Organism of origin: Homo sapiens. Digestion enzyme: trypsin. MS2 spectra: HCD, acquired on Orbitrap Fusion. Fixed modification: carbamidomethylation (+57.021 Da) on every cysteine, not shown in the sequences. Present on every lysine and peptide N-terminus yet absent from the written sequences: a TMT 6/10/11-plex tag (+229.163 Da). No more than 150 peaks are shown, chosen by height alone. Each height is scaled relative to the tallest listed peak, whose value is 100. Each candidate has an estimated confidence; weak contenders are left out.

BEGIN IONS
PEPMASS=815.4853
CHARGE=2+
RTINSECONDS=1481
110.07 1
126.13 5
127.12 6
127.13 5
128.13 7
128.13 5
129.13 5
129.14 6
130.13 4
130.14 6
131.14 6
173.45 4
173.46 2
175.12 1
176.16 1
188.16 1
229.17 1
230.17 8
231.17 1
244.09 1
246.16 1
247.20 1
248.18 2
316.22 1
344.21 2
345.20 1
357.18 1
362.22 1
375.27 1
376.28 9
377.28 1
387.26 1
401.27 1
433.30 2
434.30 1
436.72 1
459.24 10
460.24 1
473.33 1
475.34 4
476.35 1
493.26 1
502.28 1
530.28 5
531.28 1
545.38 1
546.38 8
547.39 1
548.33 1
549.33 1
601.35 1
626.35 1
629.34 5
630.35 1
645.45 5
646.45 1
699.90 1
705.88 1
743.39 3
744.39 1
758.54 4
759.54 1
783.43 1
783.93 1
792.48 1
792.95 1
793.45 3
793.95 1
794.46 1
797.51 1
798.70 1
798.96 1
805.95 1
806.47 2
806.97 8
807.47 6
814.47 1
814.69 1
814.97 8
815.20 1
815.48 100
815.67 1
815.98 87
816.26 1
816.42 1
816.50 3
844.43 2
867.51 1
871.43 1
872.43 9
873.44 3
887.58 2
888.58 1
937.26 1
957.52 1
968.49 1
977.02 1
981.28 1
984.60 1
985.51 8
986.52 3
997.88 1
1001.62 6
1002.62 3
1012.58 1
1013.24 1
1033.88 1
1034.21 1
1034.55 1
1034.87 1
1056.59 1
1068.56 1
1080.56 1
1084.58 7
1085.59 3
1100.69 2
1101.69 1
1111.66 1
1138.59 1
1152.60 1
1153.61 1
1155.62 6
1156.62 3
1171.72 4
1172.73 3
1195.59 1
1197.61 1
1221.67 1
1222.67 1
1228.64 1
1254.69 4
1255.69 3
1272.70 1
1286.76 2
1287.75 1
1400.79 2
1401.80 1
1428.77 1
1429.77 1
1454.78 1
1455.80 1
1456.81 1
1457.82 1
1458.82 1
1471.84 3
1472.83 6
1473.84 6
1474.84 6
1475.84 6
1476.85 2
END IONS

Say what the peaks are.
376.28 = y1 | 475.34 = y2 | 546.38 = y3 | 645.45 = y4 | 758.54 = y5 | 887.58 = y6 | 1001.62 = y7 | 1100.69 = y8 | 1171.72 = y9 | 1286.76 = y10 | 344.21 = b1 | 459.24 = b2 | 530.28 = b3 | 629.34 = b4 | 743.39 = b5 | 872.43 = b6 | 985.51 = b7 | 1084.58 = b8 | 1155.62 = b9 | 1254.69 = b10 | 984.60 = y7-17 | 968.49 = b7-17 | 1138.59 = b9-17 | 316.22 = a1 | 502.28 = a3 | 601.35 = a4 | 844.43 = a6 | 957.52 = a7 | 1056.59 = a8 | 806.47 = p-18^2 | 806.97 = p-17^2 | 815.48 = p^2 | 244.09 = internal-NE | 357.18 = internal-NEI | 230.17 = cleaved tag | 126.13 = tag reporter | 127.12 = tag reporter | 127.13 = tag reporter | 128.13 = tag reporter | 128.13 = tag reporter | 129.13 = tag reporter | 129.14 = tag reporter | 130.13 = tag reporter | 130.14 = tag reporter | 131.14 = tag reporter | 231.17 = cleaved tag iso1 | 377.28 = y1 iso1 | 460.24 = b2 iso1 | 476.35 = y2 iso1 | 531.28 = b3 iso1 | 547.39 = y3 iso1 | 630.35 = b4 iso1 | 646.45 = y4 iso1 | 744.39 = b5 iso1 | 759.54 = y5 iso1 | 807.47 = p-17^2 iso1 | 815.98 = p^2 iso1 | 873.44 = b6 iso1 | 888.58 = y6 iso1 | 986.52 = b7 iso1 | 1002.62 = y7 iso1 | 1085.59 = b8 iso1 | 1101.69 = y8 iso1 | 1156.62 = b9 iso1 | 1172.73 = y9 iso1 | 1255.69 = b10 iso1 | 1287.75 = y10 iso1

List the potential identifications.
NDAVNEIVAVK (99%)

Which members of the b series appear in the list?
b1, b2, b3, b4, b5, b6, b7, b8, b9 and b10.

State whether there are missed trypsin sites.
The peptide contains none.

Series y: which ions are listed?
y1, y2, y3, y4, y5, y6, y7, y8, y9 and y10.

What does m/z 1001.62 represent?
For m/z 1001.62, the assignment is y7: the last 7 residues (NEIVAVK), charge 1+.